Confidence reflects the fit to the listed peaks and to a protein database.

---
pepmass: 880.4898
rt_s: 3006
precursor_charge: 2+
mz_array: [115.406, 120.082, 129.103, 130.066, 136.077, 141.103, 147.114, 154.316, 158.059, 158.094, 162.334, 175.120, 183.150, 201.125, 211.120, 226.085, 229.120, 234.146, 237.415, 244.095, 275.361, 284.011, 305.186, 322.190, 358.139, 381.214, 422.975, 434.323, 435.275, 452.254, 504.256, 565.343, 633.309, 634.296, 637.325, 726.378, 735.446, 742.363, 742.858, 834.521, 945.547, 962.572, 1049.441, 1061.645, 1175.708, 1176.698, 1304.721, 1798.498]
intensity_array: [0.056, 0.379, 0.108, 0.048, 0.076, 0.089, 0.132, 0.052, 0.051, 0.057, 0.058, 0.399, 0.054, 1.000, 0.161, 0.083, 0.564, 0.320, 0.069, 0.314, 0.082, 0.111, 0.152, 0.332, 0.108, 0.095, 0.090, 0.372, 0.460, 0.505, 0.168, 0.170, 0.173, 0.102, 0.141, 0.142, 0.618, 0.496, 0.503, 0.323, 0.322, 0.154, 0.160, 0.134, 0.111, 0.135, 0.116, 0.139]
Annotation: y1 +K (147.114) | y2 +S (234.146) | y3 +A (305.186) | y4 +F (452.254) | y5 +L (565.343) | y7 +GL (735.446) | y8 +V (834.521) | y9 +Q (962.572) | y10 +V (1061.645) | y12 +EN (1304.721) | b2 +DL (229.120) | y1-H2O (129.103) | y9-NH3 (945.547) | a2 (201.125) | int. NE-H2O (226.085) | int. NE (244.095) | int. NEN (358.139) | F immonium (120.082)
Assignment: DLLNENVQVGLLFASK (almost certain)
PTMs: none; Monoisotopic mass: 1758.9516 Da; Precursor error: +7.6 ppm; Organism: Homo sapiens; Precursor neutral mass: 1758.965 Da; Stretches of unproven order: D1-L2, L3-N4, E5-N6, G10-L11

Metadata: The sample was taken from Homo sapiens. Digestion enzyme: trypsin. Method used for fragmentation: HCD.